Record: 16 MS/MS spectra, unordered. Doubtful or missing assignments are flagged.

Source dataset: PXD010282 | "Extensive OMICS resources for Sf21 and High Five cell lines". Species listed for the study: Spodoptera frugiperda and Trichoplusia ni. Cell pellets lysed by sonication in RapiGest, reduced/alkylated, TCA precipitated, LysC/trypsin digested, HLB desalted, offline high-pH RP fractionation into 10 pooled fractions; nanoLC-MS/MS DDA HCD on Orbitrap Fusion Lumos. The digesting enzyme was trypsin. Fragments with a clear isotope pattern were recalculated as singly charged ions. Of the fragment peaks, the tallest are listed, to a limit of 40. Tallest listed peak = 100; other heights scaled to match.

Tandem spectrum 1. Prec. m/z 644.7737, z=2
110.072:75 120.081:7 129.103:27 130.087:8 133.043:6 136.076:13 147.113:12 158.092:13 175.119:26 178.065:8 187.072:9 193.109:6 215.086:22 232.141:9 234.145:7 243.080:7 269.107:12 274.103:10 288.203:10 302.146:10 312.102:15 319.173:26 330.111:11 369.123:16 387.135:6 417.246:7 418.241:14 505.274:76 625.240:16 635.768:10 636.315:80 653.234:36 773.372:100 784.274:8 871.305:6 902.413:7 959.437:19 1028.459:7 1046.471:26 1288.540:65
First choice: C[Pyro-carbamidomethyl]VSGEHMSVSGR
Match probability: 0.75
Competing matches: something unlisted (prob. 0.25)
Identified fragments: y1 175.119, y2 232.141, y3 319.173, y4 418.241, y5 505.274, y6 636.315, y7 773.372, y8 902.413, y9 959.437, y10 1046.471, b2 243.080, b3 330.111, b4 387.135, b6 653.234, b7 784.274, b8 871.305, y1-NH3 158.092, y3-NH3 302.146, y10-H2O 1028.459, b3-H2O 312.102, b4-H2O 369.123, a2 215.086, a6 625.240, parent-H2O 2+ 635.768, parent 1288.540, int(GE) 187.072, int(HM) 269.107, int(SGE) 274.103, H immonium 110.072

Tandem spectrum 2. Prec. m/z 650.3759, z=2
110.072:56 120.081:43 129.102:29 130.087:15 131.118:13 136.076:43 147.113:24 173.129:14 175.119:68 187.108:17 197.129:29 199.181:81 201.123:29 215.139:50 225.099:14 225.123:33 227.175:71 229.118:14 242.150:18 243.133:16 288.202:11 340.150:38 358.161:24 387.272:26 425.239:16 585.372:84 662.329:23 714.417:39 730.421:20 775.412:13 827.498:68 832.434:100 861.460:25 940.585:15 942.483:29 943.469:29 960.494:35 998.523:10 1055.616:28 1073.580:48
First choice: ILLQGIC[Carbamidomethyl]DIVR
Match probability: 0.99
Identified fragments: y1 175.119, y3 387.272, y5 662.329, y6 775.412, y7 832.434, y8 960.494, y9 1073.580, b2 227.175, y8-H2O 942.483, y8-NH3 943.469, a2 199.181

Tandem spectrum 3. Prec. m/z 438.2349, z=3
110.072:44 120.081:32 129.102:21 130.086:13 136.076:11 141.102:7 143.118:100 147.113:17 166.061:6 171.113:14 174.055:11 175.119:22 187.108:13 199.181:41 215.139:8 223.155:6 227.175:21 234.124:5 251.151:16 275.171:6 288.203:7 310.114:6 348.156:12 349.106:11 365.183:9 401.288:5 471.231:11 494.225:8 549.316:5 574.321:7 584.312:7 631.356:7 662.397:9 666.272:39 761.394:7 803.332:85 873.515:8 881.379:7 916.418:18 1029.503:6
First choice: GLLLLHGDEW[Dioxidation]K
Match probability: 0.90
Identified fragments: y1 147.113, y2 365.183, y3 494.225, y5 666.272, y6 803.332, y7 916.418, y8 1029.503, b2 171.113, y1-H2O 129.102, y1-NH3 130.086, y2-NH3 348.156, a2 143.118, int(LL-CO) 199.181, int(LH-CO) 223.155, int(LL) 227.175, int(LH) 251.151, int(HGD) 310.114, H immonium 110.072

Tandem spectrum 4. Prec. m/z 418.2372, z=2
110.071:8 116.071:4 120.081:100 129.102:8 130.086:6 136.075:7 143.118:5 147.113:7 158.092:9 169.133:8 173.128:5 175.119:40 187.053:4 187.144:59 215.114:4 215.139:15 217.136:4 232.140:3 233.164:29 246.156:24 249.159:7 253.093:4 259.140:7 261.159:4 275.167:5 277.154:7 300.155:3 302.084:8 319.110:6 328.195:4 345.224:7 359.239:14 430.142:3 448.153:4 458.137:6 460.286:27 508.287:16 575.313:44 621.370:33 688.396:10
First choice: FIINSNK
Match probability: 0.35
Competing matches: FLTVNNK (prob. 0.20); FISELAR (prob. 0.10); something unlisted (prob. 0.35)
Another sequence also explains some of the peaks.
Identified fragments (top candidate): y1 147.113, y6 688.396, b2 261.159, b5 575.313, y1-H2O 129.102, y1-NH3 130.086, a2 233.164, F immonium 120.081

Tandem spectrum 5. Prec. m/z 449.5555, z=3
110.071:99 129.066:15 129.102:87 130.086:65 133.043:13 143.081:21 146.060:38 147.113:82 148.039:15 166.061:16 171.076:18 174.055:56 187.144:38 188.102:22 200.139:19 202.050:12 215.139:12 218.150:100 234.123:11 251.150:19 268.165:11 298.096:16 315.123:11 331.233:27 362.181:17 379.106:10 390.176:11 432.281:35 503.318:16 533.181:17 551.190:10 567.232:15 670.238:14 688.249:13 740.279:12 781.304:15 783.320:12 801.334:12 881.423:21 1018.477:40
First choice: NTIHC[Carbamidomethyl]W[Dioxidation]ATIAK
Match probability: 0.90
Identified fragments: y1 147.113, y2 218.150, y3 331.233, y4 432.281, y5 503.318, y7 881.423, y8 1018.477, y1-H2O 129.102, y1-NH3 130.086, y2-H2O 200.139, a2 188.102, int(TI-CO) 187.144, int(TI) 215.139, int(IH) 251.150, int(HC[Carbamidomethyl]) 298.096, int(C[Carbamidomethyl]W[Dioxidation]) 379.106, int(C[Carbamidomethyl]W[Dioxidation]AT) 551.190, H immonium 110.071, C(cam) immonium 133.043

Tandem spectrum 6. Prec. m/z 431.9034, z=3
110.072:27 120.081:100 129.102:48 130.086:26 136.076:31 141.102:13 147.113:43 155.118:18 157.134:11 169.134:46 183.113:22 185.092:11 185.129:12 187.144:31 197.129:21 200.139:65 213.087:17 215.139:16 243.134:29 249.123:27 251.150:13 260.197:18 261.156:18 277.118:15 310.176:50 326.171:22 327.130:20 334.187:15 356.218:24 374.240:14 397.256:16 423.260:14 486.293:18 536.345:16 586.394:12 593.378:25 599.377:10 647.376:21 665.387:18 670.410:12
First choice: NLPDNFPVHIK
Match probability: 0.80
Competing matches: something unlisted (prob. 0.20)
Identified fragments: y1 147.113, y2 260.197, y3 397.256, y5 593.378, y1-H2O 129.102, y1-NH3 130.086, a2 200.139, int(LPD) 326.171, int(PDN) 327.130, int(PVH) 334.187, H immonium 110.072, F immonium 120.081

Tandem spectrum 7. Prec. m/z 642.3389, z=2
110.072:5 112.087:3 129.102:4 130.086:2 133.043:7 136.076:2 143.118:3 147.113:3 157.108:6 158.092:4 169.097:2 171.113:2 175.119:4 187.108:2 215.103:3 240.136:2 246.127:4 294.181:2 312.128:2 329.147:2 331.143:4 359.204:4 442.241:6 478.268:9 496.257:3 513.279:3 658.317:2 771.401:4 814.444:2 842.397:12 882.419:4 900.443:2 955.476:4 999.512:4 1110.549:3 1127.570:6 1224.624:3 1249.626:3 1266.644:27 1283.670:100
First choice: RQVEISEID[Dehydrated]GR
Match probability: 0.85
Competing matches: something unlisted (prob. 0.15)
Identified fragments: y1 175.119, y4 442.241, y6 658.317, y7 771.401, y8 900.443, y9 999.512, y10 1127.570, b4 513.279, b8 2+ 478.268, y1-H2O 157.108, y1-NH3 158.092, y3-NH3 312.128, y10-NH3 1110.549, b4-NH3 496.257, parent 1283.670, R-NH3 immonium 112.087

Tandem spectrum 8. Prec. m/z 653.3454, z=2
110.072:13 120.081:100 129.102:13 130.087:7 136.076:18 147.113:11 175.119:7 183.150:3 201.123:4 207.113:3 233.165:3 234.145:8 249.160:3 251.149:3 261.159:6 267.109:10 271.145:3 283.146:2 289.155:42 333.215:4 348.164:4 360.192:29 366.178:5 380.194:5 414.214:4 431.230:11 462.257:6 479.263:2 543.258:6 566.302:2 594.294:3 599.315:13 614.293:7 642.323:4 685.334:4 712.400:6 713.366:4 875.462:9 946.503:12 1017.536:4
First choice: [Formyl]-LFAAYLHEVSK
Match probability: 0.85
Competing matches: something unlisted (prob. 0.15)
Identified fragments: y1 147.113, y2 234.145, y3 333.215, y4 462.257, y5 599.315, y6 712.400, y7 875.462, y8 946.503, y9 1017.536, b2 289.155, b3 360.192, b4 431.230, b5 594.294, y1-H2O 129.102, y1-NH3 130.087, b2-H2O 271.145, a2 261.159, int(LH) 251.149, int(HE) 267.109, int(HEV-H2O) 348.164, int(HEV) 366.178, int(LHE) 380.194, int(YLH) 414.214, int(LHEV) 479.263, int(YLHE) 543.258, H immonium 110.072, F immonium 120.081, Y immonium 136.076

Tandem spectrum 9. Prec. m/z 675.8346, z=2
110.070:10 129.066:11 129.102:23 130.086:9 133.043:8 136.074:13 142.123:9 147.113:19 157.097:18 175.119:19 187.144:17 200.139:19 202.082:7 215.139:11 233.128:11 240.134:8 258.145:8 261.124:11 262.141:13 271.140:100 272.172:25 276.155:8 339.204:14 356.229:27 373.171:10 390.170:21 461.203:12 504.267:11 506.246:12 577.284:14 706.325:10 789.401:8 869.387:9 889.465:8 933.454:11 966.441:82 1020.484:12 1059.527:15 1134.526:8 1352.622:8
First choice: LTNSGSIGDIEDK at M+2
Match probability: 0.99
Identified fragments: y1 147.113, y2 262.141, y4 504.267, y7 789.401, y9 933.454, y10 1020.484, y11 1134.526, b2 215.139, y1-H2O 129.102, y1-NH3 130.086, y3-H2O 373.171, a2 187.144

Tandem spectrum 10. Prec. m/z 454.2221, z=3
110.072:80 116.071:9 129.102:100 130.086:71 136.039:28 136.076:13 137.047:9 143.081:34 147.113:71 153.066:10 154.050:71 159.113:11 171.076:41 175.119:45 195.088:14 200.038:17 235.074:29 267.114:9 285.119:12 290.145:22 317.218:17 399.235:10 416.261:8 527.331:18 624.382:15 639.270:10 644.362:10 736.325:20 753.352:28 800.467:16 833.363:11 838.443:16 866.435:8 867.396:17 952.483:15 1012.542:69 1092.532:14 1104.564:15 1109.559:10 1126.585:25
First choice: SM[Oxidation]NPDRPTEGLK
Match probability: 0.99
Identified fragments: y1 147.113, y3 317.218, y3 2+ 159.113, y6 644.362, y7 800.467, y9 1012.542, y10 1126.585, b2 235.074, y1-H2O 129.102, y1-NH3 130.086, y10-NH3 1109.559, b2-CH4SO 171.076, b3-CH4SO 285.119

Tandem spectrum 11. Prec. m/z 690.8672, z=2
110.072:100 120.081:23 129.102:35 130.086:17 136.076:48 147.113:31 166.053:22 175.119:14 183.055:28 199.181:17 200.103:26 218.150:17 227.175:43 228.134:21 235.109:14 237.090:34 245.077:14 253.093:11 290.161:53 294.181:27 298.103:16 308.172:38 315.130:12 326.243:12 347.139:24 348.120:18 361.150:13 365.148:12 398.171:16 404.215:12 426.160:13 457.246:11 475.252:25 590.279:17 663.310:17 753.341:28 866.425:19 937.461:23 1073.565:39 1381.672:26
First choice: GIHPTVISD[Dehydrated]GFQK
Match probability: 0.35
Competing matches: something unlisted (prob. 0.65)
Identified fragments: y1 147.113, y6 663.310, y10 1073.565, b3 308.172, y1-H2O 129.102, y1-NH3 130.086, b3-H2O 290.161, H immonium 110.072, F immonium 120.081

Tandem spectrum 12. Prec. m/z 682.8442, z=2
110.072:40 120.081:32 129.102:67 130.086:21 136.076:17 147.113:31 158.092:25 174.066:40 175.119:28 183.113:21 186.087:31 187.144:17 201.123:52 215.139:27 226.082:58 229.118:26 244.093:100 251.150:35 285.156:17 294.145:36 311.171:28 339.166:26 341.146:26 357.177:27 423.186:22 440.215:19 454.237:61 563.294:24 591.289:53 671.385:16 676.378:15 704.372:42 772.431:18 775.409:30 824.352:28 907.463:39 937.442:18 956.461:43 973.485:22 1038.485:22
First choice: ENLTPENIHLAN
Match probability: 0.85
Competing matches: something unlisted (prob. 0.15)
Identified fragments: y4 454.237, y8 907.463, b2 244.093, b3 357.177, y2-H2O 186.087, b2-H2O 226.082, b3-H2O 339.166, b4-H2O 440.215, int(PEN) 341.146, int(PENIH) 591.289, int(PENIHL) 704.372, H immonium 110.072

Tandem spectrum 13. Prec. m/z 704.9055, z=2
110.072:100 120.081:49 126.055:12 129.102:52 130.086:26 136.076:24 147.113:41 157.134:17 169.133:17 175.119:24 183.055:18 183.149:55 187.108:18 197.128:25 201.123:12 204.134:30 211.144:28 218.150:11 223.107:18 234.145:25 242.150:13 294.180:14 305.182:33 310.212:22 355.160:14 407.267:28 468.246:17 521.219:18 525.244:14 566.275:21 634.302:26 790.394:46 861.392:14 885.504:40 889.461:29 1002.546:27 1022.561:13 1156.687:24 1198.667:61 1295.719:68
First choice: LPPVLVGVLGN[Deamidated]DSK
Match probability: 0.95
Identified fragments: y1 147.113, y2 234.145, y5 521.219, y6 634.302, y8 790.394, y9 889.461, y10 1002.546, y12 1198.667, y13 1295.719, b2 211.144, b4 407.267, y1-H2O 129.102, y1-NH3 130.086, a2 183.149, int(PV-CO) 169.133, int(PV) 197.128, int(PPV) 294.180, int(PVL) 310.212

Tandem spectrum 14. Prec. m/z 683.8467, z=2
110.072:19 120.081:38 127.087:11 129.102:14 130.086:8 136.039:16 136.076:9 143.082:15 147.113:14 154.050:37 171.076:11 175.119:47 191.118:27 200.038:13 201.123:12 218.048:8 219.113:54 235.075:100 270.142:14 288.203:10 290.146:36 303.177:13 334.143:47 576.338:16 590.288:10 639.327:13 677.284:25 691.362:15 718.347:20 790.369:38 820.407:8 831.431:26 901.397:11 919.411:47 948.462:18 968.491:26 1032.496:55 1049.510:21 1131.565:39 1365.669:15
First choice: FAVTGAEN[Deamidated]NTTIK
Match probability: 0.95
Identified fragments: y1 147.113, y5 576.338, y6 691.362, y7 820.407, y9 948.462, y10 1049.510, b2 219.113, y1-H2O 129.102, y1-NH3 130.086, a2 191.118, F immonium 120.081

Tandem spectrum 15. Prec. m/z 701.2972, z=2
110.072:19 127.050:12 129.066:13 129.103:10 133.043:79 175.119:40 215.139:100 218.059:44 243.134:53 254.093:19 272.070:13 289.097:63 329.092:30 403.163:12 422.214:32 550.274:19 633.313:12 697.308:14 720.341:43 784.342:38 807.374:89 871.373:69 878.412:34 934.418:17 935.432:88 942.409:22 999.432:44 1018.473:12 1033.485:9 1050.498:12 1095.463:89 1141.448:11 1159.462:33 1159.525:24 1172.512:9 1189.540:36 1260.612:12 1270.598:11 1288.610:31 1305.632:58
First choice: LEC[Carbamidomethyl]GASSM[Oxidation]QGW[Trp->Kynurenin]R
Match probability: 0.90
Identified fragments: y1 175.119, y3 422.214, y4 550.274, y5 697.308, y6 784.342, y7 871.373, y8 942.409, y9 999.432, y10 1159.462, b2 243.134, b3 403.163, y5-CH4SO 633.313, y6-CH4SO 720.341, y7-CH4SO 807.374, y8-CH4SO 878.412, y9-CH4SO 935.432, y10-CH4SO 1095.463, y10-H2O 1141.448, a2 215.139, int(C[Carbamidomethyl]GA) 289.097, C(cam) immonium 133.043

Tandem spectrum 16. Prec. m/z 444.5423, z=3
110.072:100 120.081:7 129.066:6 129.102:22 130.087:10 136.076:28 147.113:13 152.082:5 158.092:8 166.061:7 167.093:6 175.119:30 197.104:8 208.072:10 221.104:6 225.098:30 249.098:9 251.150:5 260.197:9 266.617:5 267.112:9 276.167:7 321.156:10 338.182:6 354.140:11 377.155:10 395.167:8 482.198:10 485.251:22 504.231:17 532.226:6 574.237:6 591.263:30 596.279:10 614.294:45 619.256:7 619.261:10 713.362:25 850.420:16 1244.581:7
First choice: SHEQHVEFYR
Match probability: 0.99
Identified fragments: y1 175.119, y2 338.182, y3 485.251, y4 614.294, y5 713.362, y6 850.420, y9 1244.581, b2 225.098, b3 354.140, b4 482.198, b5 619.256, y1-NH3 158.092, y2-NH3 321.156, y4-H2O 596.279, a2 197.104, a5 591.263, int(HEQ-H2O) 377.155, int(HEQ) 395.167, int(HEQH) 532.226, H immonium 110.072, F immonium 120.081, Y immonium 136.076